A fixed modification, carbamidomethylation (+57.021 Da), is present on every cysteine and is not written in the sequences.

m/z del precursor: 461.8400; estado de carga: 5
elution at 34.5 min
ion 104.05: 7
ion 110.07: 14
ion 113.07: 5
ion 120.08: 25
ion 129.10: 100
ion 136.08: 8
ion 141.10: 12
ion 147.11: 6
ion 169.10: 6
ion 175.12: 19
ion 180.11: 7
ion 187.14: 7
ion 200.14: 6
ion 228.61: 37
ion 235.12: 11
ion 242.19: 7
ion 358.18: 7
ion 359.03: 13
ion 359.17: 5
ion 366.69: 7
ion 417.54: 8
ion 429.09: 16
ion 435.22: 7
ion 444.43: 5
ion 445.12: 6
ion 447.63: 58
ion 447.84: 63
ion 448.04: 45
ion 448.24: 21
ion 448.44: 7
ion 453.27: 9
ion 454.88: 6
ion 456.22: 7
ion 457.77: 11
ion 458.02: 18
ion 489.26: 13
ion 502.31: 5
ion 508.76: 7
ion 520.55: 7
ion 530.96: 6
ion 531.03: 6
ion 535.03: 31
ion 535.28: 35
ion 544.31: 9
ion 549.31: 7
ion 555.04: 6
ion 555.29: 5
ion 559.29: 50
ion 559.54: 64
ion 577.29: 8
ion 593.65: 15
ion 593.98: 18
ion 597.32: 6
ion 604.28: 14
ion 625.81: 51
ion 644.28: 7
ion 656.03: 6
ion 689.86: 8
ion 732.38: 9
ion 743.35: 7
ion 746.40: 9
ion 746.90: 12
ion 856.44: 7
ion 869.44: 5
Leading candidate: APSRN[Deamidated]GMVLKPHFHKDWQR
Confidence: 98%
Close rivals: none
PTMs: deamidation on N5
Calculated mass: 2304.1698 Da
Intensity explained: 48%
Cleavages seen: 14 of 18
Species: Homo sapiens
Observed mass: 2304.164 Da
Identified fragments: 104.05 -> imm(M) | 110.07 -> imm(H) | 120.08 -> imm(F) | 141.10 -> a2 | 169.10 -> b2 | 175.12 -> y1 | 358.18 -> y5-NH3²⁺ | 359.17 -> int(SRN[Deamidated]) | 366.69 -> y5²⁺ | 417.54 -> y9³⁺ | 435.22 -> y6²⁺ | 447.63 -> y18⁵⁺ | 447.84 -> y18⁵⁺ 13C | 448.04 -> y18⁵⁺ 13C2 | 448.24 -> y18⁵⁺ 13C3 | 456.22 -> int(PSRN[Deamidated]) | 489.26 -> y3 | 508.76 -> y7²⁺ | 530.96 -> y12³⁺ | 577.29 -> y8²⁺ | 593.65 -> y14³⁺ | 593.98 -> y14³⁺ 13C | 604.28 -> y4 | 625.81 -> y9²⁺ | 644.28 -> int(PSRN[Deamidated]GM) | 689.86 -> y10²⁺ | 732.38 -> y5 | 746.40 -> y11²⁺ | 746.90 -> y11²⁺ 13C | 869.44 -> y6

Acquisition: Origin (species): Homo sapiens. Conditions of this sample: strain: K562; material: cytoplasmic fraction; extract: total protein; method: nanoLC-MS/MS Q Exactive Plus, data-dependent; fraction: unfractionated. The sample was digested using trypsin. The fragments were produced by HCD.